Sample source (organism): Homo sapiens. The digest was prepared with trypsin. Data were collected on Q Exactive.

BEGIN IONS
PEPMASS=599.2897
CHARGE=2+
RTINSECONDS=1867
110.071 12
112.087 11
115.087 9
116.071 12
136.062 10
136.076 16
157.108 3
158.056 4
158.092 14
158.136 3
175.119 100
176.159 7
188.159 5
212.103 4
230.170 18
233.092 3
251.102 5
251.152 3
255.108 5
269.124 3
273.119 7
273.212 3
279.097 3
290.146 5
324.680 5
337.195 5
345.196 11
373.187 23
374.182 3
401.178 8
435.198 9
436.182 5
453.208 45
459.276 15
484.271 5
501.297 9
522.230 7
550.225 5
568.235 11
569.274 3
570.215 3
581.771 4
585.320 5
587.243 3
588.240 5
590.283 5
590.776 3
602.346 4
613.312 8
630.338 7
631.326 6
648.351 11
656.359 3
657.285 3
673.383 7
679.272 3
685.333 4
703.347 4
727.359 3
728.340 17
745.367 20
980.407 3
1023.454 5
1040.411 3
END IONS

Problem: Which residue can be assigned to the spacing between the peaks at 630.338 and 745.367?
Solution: Observed 115.029, residue mass 115.027, matched to asparagine (N) with deamidation.

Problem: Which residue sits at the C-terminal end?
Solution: R = arginine.

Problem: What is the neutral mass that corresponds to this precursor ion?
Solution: 1196.565 Da, which is the difference m/z − 1.00728 multiplied by 2.

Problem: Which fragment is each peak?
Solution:
y1 +R 175.119
y2 +D 290.146
y3 +Y 453.208
y4 +N(+0.98) 568.235
b1 +(+229.16)-D 345.196
b2 +R 501.297
b3 +E 630.338
b4 +N(+0.98) 745.367
b4++ 373.187
b6 +YD 1023.454
y1-H2O 157.108
y1-NH3 158.092
y2-NH3 273.119
y3-H2O 435.198
y3-NH3 436.182
y4-H2O 550.225
y5-H2O 679.272
b2-NH3 484.271
b3-NH3 613.312
b4-H2O 727.359
b4-NH3 728.340
a3 602.346
precursor-H2O++ 590.283
precursor-NH3++ 590.776
int(N(+0.98)Y-CO) 251.102
int(N(+0.98)Y) 279.097
int(REN(+0.98)) 401.178
imm R-NH3 112.087
imm Y 136.076
cleaved tag 230.170

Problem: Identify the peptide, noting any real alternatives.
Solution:
1. (+229.16)-DREN(+0.98)YDR (0.99)

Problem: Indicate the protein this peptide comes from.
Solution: Probable ATP-dependent RNA helicase DDX5 (DDX5, P17844), residues 510 to 516.